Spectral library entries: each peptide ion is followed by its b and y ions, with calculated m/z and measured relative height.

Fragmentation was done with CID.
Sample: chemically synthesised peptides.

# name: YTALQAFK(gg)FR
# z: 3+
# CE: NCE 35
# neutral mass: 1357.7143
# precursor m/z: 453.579
Ion m/z | rel_int | label
---: | ---: | ---:
175.119 | 30 | y1+
265.118 | 150 | b2+
282.666 | 30 | y3++
322.187 | 160 | y2+
336.155 | 10 | b3+
356.200 | 110 | y4++
391.719 | 90 | y5++
512.290 | 110 | y7++
519.274 | 20 | b8++
547.809 | 1000 | y8++
564.325 | 180 | y3+
577.298 | 40 | b5+
598.333 | 160 | y9++
648.335 | 60 | b6+
711.394 | 90 | y4+
782.431 | 80 | y5+
910.489 | 10 | y6+
//

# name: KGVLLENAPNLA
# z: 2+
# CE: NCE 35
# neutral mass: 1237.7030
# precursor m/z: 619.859
Ion m/z | rel_int | label
---: | ---: | ---:
203.139 | 10 | y2+
398.276 | 30 | b4+
414.235 | 150 | y4+
461.771 | 10 | b9++
485.272 | 40 | y5+
511.360 | 120 | b5+
518.793 | 200 | b10++
575.335 | 1000 | b11++
599.315 | 50 | y6+
640.403 | 50 | b6+
728.357 | 50 | y7+
754.446 | 30 | b7+
825.483 | 260 | b8+
841.441 | 20 | y8+
922.536 | 10 | b9+
954.525 | 10 | y9+
1036.579 | 70 | b10+
//

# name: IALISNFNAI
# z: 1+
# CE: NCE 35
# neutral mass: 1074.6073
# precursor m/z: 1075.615
Ion m/z | rel_int | label
---: | ---: | ---:
464.250 | 20 | y4+
498.329 | 30 | b5+
578.293 | 60 | y5+
612.372 | 70 | b6+
665.325 | 160 | y6+
759.440 | 160 | b7+
778.409 | 70 | y7+
873.483 | 240 | b8+
891.493 | 180 | y8+
944.520 | 1000 | b9+
//

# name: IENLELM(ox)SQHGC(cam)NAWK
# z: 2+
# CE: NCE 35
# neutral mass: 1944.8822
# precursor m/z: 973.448
Ion m/z | rel_int | label
---: | ---: | ---:
333.192 | 188 | y2+
357.177 | 250 | b3+
404.229 | 125 | y3+
470.261 | 125 | b4+
518.272 | 125 | y4+
599.304 | 188 | b5+
674.300 | 125 | y11++
678.303 | 188 | y5+
712.388 | 188 | b6+
735.324 | 1000 | y6+
738.822 | 125 | y12++
771.837 | 62 | b13++
795.364 | 188 | y13++
807.356 | 188 | b14++
852.385 | 812 | y14++
859.423 | 188 | b7+
872.383 | 938 | y7+
900.396 | 250 | b15++
916.906 | 125 | y15++
946.455 | 62 | b8+
1000.442 | 125 | y8+
1074.514 | 125 | b9+
1087.474 | 875 | y9+
1211.573 | 375 | b10+
1234.509 | 500 | y10+
1268.594 | 125 | b11+
1347.593 | 750 | y11+
1428.625 | 125 | b12+
1476.636 | 312 | y12+
1542.667 | 188 | b13+
1613.705 | 312 | b14+
1799.784 | 125 | b15+
//

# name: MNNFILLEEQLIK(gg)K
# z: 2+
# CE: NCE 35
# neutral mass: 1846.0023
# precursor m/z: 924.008
Ion m/z | rel_int | label
---: | ---: | ---:
360.134 | 70 | b3+
389.251 | 780 | y2+
502.335 | 270 | y3+
507.202 | 180 | b4+
557.827 | 130 | y8++
615.419 | 210 | y4+
620.286 | 180 | b5+
670.911 | 50 | y10++
733.370 | 130 | b6+
743.477 | 180 | y5+
744.445 | 80 | y11++
801.467 | 210 | y12++
846.454 | 180 | b7+
850.956 | 30 | b13++
858.488 | 150 | y13++
872.520 | 450 | y6+
975.497 | 100 | b8+
1001.563 | 900 | y7+
1104.539 | 100 | b9+
1114.647 | 830 | y8+
1227.731 | 1000 | y9+
1232.598 | 160 | b10+
1340.815 | 350 | y10+
1345.682 | 440 | b11+
1458.766 | 560 | b12+
1487.883 | 80 | y11+
1601.926 | 20 | y12+
1700.904 | 10 | b13+
//

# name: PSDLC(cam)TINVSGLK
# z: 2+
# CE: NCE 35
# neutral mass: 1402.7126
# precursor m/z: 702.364
Ion m/z | rel_int | label
---: | ---: | ---:
260.197 | 20 | y2+
300.119 | 420 | b3+
317.218 | 80 | y3+
404.250 | 250 | y4+
413.203 | 300 | b4+
496.266 | 20 | y9++
503.319 | 170 | y5+
552.808 | 50 | y10++
573.234 | 200 | b5+
617.362 | 560 | y6+
674.281 | 110 | b6+
730.446 | 340 | y7+
787.365 | 100 | b7+
831.493 | 710 | y8+
901.408 | 60 | b8+
991.524 | 1000 | y9+
1000.477 | 100 | b9+
1087.509 | 50 | b10+
1104.608 | 260 | y10+
1144.530 | 40 | b11+
1219.635 | 300 | y11+
1257.614 | 50 | b12+
1306.667 | 140 | y12+
//

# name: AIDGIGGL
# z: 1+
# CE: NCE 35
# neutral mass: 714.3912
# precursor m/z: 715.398
Ion m/z | rel_int | label
---: | ---: | ---:
246.145 | 30 | y3+
300.155 | 70 | b3+
357.177 | 730 | b4+
359.229 | 60 | y4+
416.250 | 160 | y5+
470.261 | 1000 | b5+
527.282 | 590 | b6+
531.277 | 530 | y6+
584.304 | 920 | b7+
644.361 | 20 | y7+
//

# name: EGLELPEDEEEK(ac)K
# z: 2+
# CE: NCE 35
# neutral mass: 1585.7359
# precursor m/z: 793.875
Ion m/z | rel_int | label
---: | ---: | ---:
300.155 | 20 | b3+
317.218 | 10 | y2+
429.198 | 40 | b4+
523.238 | 30 | y8++
542.282 | 100 | b5+
575.304 | 20 | y4+
579.780 | 40 | y9++
704.346 | 20 | y5+
729.354 | 20 | y12++
819.373 | 30 | y6+
948.416 | 20 | y7+
1045.468 | 1000 | y8+
1158.552 | 140 | y9+
1270.532 | 10 | b11+
1287.595 | 30 | y10+
1440.638 | 20 | b12+
//